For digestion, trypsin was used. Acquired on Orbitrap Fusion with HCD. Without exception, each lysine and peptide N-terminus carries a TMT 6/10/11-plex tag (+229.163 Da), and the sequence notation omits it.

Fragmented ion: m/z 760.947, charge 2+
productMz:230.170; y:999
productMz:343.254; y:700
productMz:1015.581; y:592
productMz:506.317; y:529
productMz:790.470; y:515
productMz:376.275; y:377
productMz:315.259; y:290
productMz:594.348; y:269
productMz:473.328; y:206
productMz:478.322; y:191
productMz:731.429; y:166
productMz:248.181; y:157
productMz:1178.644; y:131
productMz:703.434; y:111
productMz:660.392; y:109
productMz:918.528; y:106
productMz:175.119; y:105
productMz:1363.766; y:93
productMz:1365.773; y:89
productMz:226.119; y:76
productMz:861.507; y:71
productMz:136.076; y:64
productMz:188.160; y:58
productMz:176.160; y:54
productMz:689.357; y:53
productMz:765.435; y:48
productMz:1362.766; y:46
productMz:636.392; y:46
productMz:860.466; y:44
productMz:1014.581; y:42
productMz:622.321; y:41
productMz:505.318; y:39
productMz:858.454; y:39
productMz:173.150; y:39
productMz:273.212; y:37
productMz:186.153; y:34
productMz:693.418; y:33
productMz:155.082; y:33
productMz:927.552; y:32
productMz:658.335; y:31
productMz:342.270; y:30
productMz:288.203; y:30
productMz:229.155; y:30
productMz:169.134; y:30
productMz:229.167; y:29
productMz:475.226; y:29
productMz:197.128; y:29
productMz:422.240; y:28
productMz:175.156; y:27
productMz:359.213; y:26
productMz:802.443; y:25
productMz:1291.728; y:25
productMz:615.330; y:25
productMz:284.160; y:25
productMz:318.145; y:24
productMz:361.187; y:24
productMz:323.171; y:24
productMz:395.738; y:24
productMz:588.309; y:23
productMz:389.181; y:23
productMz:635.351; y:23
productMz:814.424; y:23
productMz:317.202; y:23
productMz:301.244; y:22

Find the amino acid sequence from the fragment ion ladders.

A precursor at m/z 760.947 with charge 2+ means a neutral mass of 1519.879 Da.

y ions: C-terminus first, starting mass water plus a proton (19.018):
y1 376.275: +357.257 = K(+229.16)
y3 594.348: +218.073 = a gap (could be A + M(+15.99), or M + S, in either order)
y4 693.418: +99.070 = V
y5 790.470: +97.052 = P
y6 861.507: +71.037 = A
y7 918.528: +57.021 = G
y8 1015.581: +97.053 = P
y9 1178.644: +163.063 = Y
Step from the last y ion to MH+: 342.24 = L/I with the terminal +229.16

For the b series, read from the N-terminus and start from a proton (1.007):
b1 343.254: +342.247 = L/I with the terminal +229.16
b2 506.317: +163.063 = Y
b4 660.392: +154.075 = a gap (could be G + P, in either order)
b5 731.429: +71.037 = A
b7 927.552: +196.123 = a gap (could be P + V, in either order)
b8 1014.581: +87.029 = S
From the last b ion to the whole peptide (MH+ - H2O): 488.30 = a gap (could be K(+229.16) + M, in either order)

From b 1014.581, y 376.275 and the neutral mass: 131.04 = M

The peptide that matches is LYPGAPVSMK, with a calculated mass of 1519.884 Da. The mass differences alone cannot distinguish L from I.

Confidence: very strong
Assignments:
m/z 376.28: y1
m/z 594.35: y3
m/z 693.42: y4
m/z 790.47: y5
m/z 395.74: y5^2
m/z 861.51: y6
m/z 918.53: y7
m/z 1015.58: y8
m/z 1178.64: y9
m/z 343.25: b1
m/z 506.32: b2
m/z 660.39: b4
m/z 731.43: b5
m/z 927.55: b7
m/z 1014.58: b8
m/z 315.26: a1
m/z 478.32: a2
m/z 703.43: a5
m/z 155.08: int(PG)
m/z 169.13: int(PV-CO)
m/z 197.13: int(PV)
m/z 226.12: int(PGA)
m/z 284.16: int(PVS)
m/z 318.15: int(YPG)
m/z 323.17: int(PGAP)
m/z 389.18: int(YPGA)
m/z 422.24: int(PGAPV)
m/z 136.08: imm. Y
m/z 230.17: tag ion